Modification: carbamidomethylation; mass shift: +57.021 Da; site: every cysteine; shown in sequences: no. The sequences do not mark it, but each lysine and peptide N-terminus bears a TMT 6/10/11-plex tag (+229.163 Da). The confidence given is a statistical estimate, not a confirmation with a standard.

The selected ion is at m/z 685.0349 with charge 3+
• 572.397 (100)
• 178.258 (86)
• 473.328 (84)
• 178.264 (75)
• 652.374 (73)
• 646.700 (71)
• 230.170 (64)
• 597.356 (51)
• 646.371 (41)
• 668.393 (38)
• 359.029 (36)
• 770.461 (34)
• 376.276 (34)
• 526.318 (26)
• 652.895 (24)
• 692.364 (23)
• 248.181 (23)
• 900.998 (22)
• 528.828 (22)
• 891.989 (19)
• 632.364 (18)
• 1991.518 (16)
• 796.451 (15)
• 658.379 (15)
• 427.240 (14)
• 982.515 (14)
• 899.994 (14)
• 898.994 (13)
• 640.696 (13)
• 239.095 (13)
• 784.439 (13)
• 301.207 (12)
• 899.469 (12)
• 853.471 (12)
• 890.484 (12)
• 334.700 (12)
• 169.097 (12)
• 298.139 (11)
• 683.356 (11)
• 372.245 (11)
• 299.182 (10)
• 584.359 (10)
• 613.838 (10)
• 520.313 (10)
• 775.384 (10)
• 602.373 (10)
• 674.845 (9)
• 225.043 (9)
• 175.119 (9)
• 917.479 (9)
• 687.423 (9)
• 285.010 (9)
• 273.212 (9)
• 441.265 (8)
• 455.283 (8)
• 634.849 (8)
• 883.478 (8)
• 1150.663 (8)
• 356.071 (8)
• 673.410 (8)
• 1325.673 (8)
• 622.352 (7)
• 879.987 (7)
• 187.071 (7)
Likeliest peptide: GPAAAAQGEATEPAEPK
P(correct): 99%
Could also be: -
Formula: C83[13C]8H147N21[15N]2O30 | Calculated monoisotopic mass: 2052.0893 Da | Matched intensity: 30% | Bond coverage: 12 of 16 | Observed mass: 2052.083 Da
Peak assignments:
• 572.397 (100) <?>
• 178.258 (86) <?>
• 473.328 (84) <y2>
• 178.264 (75) <?>
• 652.374 (73) <?>
• 646.700 (71) <?>
• 230.170 (64) <intact tag>
• 597.356 (51) <b5>
• 646.371 (41) <?>
• 668.393 (38) <b6>
• 359.029 (36) <?>
• 770.461 (34) <y5>
• 376.276 (34) <y1>
• 526.318 (26) <b4>
• 652.895 (24) <?>
• 692.364 (23) <?>
• 248.181 (23) <?>
• 900.998 (22) <?>
• 528.828 (22) <?>
• 891.989 (19) <?>
• 632.364 (18) <?>
• 1991.518 (16) <?>
• 796.451 (15) <b7>
• 658.379 (15) <?>
• 427.240 (14) <?>
• 982.515 (14) <b9>
• 899.994 (14) <?>
• 898.994 (13) <?>
• 640.696 (13) <?>
• 239.095 (13) <?>
• 784.439 (13) <?>
• 301.207 (12) <?>
• 899.469 (12) <?>
• 853.471 (12) <b8>
• 890.484 (12) <?>
• 334.700 (12) <?>
• 169.097 (12) <?>
• 298.139 (11) <EPA internal>
• 683.356 (11) <?>
• 372.245 (11) <?>
• 299.182 (10) <?>
• 584.359 (10) <y3-18>
• 613.838 (10) <?>
• 520.313 (10) <?>
• 775.384 (10) <?>
• 602.373 (10) <y3>
• 674.845 (9) <?>
• 225.043 (9) <?>
• 175.119 (9) <?>
• 917.479 (9) <?>
• 687.423 (9) <?>
• 285.010 (9) <?>
• 273.212 (9) <?>
• 441.265 (8) <?>
• 455.283 (8) <b3>
• 634.849 (8) <?>
• 883.478 (8) <?>
• 1150.663 (8) <?>
• 356.071 (8) <?>
• 673.410 (8) <y4>
• 1325.673 (8) <?>
• 622.352 (7) <?>
• 879.987 (7) <?>
• 187.071 (7) <?>

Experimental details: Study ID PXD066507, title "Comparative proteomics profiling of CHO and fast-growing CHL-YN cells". The biological source of the sample is Cricetulus griseus. RIPA lysis, DTT/iodoacetamide, SP3 cleanup, on-bead trypsin digestion, TMT10plex labelling, pooling, basic reversed-phase fractionation into 24 fractions; nanoLC C18 90 min gradient, Orbitrap Fusion Lumos, data-dependent top-15 HCD MS2. Experimental condition: tmt channels: CHO-K1-IgG cells, CHL-YN-IgG cells, lung tissue (triplicates); fraction: 23. The protease used was trypsin. Note that the data were acquired on Orbitrap Fusion Lumos with HCD fragmentation.